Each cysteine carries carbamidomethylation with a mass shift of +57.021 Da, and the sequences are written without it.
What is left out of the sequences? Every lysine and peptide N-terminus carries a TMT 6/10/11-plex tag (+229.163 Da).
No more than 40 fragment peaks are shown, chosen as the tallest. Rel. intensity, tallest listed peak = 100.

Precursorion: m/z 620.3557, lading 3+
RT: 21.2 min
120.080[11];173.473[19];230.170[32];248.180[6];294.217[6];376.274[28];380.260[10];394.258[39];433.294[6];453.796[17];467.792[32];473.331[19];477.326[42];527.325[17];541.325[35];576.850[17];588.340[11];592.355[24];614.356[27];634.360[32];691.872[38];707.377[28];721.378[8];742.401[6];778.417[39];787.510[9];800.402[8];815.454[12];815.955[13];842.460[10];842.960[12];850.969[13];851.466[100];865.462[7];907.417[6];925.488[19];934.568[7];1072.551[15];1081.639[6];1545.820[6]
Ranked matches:
  KAEFFADDTK (99%)
Matched intensity: 62%
Bond coverage: 8 of 9
Observed mass: 1858.045 Da
Order taken from the database: A2-E3
Ion assignments:
477.326,y2
394.258,b3(2+)
778.417,y5
691.872,b8(2+)
541.325,b5(2+)
634.360,b7(2+)
467.792,b4(2+)
230.170,tag ion
376.274,y1
707.377,y4
614.356,p-H2O(3+)
592.355,y3
925.488,y6
576.850,b6(2+)
1072.551,y7
120.080,imm(F)
787.510,b3
934.568,b4
1081.639,b5
742.401,b9(2+)
294.217,b1(2+)

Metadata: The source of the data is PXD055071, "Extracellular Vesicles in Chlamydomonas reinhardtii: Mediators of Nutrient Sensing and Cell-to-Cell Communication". Material from Chlamydomonas reinhardtii was analysed. Conditions of this sample: material: extracellular vesicles from culture medium. Proteolysis was carried out with trypsin. Recorded with HCD fragmentation (instrument: Orbitrap Fusion).